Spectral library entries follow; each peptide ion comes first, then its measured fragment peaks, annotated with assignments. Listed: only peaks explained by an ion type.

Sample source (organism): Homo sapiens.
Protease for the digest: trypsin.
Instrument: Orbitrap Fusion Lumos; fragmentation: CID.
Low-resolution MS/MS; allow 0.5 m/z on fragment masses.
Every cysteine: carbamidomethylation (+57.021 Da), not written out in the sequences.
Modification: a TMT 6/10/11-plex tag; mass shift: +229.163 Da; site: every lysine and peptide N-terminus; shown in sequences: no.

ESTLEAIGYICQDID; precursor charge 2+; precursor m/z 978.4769
650.23 20 [y5]
660.30 13 [b4]
763.33 46 [y6]
764.38 8 [y6 isotope]
789.42 20 [b5]
860.47 100 [b6]
861.43 17 [b6 isotope]
926.36 14 [y7]
945.48 34 [a7]
969.48 20 [prec-H2O 2+]
983.43 13 [y8]
1030.42 22 [b8]
1031.59 18 [b8 isotope]
1096.44 19 [y9]
1167.42 24 [y10]
1193.60 54 [b9]
1194.56 10 [b9 isotope]
1306.69 49 [b10]
P(correct): 99%